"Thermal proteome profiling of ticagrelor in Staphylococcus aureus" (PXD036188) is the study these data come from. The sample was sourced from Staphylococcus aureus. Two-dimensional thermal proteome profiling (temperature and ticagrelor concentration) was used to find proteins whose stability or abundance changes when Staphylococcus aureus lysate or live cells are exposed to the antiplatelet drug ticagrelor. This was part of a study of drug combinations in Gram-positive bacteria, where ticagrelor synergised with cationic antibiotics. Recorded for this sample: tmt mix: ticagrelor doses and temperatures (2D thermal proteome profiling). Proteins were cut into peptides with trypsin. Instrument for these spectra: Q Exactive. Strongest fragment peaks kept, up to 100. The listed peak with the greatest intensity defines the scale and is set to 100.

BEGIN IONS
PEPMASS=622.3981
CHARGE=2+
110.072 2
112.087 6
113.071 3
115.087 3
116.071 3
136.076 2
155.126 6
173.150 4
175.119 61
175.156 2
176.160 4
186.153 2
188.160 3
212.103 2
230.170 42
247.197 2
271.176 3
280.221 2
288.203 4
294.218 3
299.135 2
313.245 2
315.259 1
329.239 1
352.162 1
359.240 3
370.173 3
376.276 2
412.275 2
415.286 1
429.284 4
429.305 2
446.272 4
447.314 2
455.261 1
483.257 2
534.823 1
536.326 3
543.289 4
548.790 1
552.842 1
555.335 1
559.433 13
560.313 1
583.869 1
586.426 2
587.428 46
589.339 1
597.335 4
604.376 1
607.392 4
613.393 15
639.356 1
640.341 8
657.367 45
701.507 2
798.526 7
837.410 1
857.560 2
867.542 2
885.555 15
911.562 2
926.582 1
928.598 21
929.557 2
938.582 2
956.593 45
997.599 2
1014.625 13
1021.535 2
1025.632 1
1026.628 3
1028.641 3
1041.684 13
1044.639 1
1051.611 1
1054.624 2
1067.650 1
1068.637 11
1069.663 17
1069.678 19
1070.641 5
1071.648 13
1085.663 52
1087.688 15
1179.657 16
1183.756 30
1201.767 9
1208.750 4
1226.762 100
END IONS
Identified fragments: 112.09 Imm-R-NH3; 175.12 y1; 230.17 tag ion; 271.18 y2-NH3; 288.20 y2; 299.14 int PNS; 359.24 y3; 370.17 int PNSA; 446.27 y4; 483.26 int PNSAL; 543.29 y5-NH3; 559.43 a1; 560.31 y5; 587.43 b1; 613.39 prec-H2O++; 639.36 y6-H2O; 640.34 y6-NH3; 657.37 y6; 798.53 b3; 857.56 a4; 867.54 b4-H2O; 885.56 b4; 928.60 a5; 938.58 b5-H2O; 956.59 b5; 1041.68 a6; 1069.68 b6
Candidate sequences:
- (tmt)-K(tmt)PNSALR | 99%
Mods: a TMT 6/10/11-plex tag on the N-terminus and a TMT 6/10/11-plex tag on K1; Elemental formula: C49[13C]8H100N14[15N]2O14; Calculated mass: 1242.7814 Da; Error: +0.2 ppm; Explained intensity: 50%; Bonds covered: 6 of 6; Protein match: Small ribosomal subunit protein uS12 (rpsL, P0A0G7)